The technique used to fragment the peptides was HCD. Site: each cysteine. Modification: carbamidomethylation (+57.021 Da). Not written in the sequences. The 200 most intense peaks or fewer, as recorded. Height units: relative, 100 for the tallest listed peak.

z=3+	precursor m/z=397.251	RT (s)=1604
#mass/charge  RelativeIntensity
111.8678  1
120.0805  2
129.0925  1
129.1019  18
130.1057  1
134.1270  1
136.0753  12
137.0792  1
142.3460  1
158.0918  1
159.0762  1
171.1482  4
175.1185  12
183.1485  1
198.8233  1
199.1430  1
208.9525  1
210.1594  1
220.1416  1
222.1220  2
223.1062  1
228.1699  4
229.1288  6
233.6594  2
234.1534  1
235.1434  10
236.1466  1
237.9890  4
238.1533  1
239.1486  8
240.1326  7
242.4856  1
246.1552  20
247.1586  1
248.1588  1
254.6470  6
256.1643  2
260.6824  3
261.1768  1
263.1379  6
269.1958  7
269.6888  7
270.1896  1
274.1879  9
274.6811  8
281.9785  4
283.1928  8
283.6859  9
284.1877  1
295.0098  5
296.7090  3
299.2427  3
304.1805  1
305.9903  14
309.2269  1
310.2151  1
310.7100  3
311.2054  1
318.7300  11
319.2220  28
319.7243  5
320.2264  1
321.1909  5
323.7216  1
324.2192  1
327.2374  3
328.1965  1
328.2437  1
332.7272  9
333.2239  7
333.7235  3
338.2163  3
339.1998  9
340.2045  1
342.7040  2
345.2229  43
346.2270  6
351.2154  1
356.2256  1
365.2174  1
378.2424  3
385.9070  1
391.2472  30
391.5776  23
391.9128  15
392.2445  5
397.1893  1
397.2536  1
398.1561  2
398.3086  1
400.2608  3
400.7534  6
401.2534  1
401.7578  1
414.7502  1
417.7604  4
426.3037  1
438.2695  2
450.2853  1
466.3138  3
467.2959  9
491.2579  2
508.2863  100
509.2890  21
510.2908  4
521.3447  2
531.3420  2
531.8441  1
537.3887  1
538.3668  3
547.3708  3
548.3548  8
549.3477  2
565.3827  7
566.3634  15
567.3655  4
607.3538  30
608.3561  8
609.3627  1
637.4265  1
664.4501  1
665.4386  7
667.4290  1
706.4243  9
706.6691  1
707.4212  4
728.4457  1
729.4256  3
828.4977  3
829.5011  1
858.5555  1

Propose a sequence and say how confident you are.
QKVKVVYVAR
Est. probability: 99%

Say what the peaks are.
120.0805 (b2-18^2), 136.0753 (immonium Y), 137.0792 (immonium Y 13C), 158.0918 (y1-17), 171.1482 (int. VV-28), 175.1185 (y1), 199.1430 (int. VV), 228.1699 (int. KV), 229.1288 (y2-17), 233.6594 (b4-18^2), 234.1534 (b4-17^2), 235.1434 (int. VY-28), 236.1466 (int. VY-28 13C), 239.1486 (b2-18), 240.1326 (b2-17), 246.1552 (y2), 247.1586 (y2 13C), 254.6470 (y4^2), 263.1379 (int. VY), 283.1928 (b5-18^2), 283.6859 (b5-17^2), 284.1877 (b5-17^2 13C), 304.1805 (y5^2), 327.2374 (int. VKV), 328.1965 (y3-17), 328.2437 (int. VKV 13C), 332.7272 (b6-18^2), 338.2163 (b3-18), 339.1998 (b3-17), 340.2045 (b3-17 13C), 345.2229 (y3), 346.2270 (y3 13C), 356.2256 (b3), 391.2472 (precursor-18^3), 391.5776 (precursor-18^3 13C), 391.9128 (precursor-18^3 13C2), 392.2445 (precursor-18^3 13C3), 397.2536 (precursor^3), 414.7502 (b7-17^2), 417.7604 (y7^2), 426.3037 (int. VKVV), 466.3138 (b4-18), 467.2959 (y8^2), 491.2579 (y4-17), 508.2863 (y4), 509.2890 (y4 13C), 510.2908 (y4 13C2), 531.3420 (y9^2), 531.8441 (y9^2 13C), 565.3827 (b5-18), 566.3634 (b5-17), 567.3655 (b5-17 13C), 607.3538 (y5), 608.3561 (y5 13C), 609.3627 (y5 13C2), 664.4501 (b6-18), 665.4386 (b6-17), 706.4243 (y6), 707.4212 (y6 13C), 828.4977 (b7-17), 829.5011 (b7-17 13C)

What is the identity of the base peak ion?
What appears at m/z 508.2863 is y4, namely the last 4 residues (YVAR), charge 1+.

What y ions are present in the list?
y1, y2, y3, y4, y5, y6, y7, y8 and y9.

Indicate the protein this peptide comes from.
Sulfotransferase 1A1 (SULT1A1, P50225), residues 121 to 130 (not unique: other genes encoding it, 3).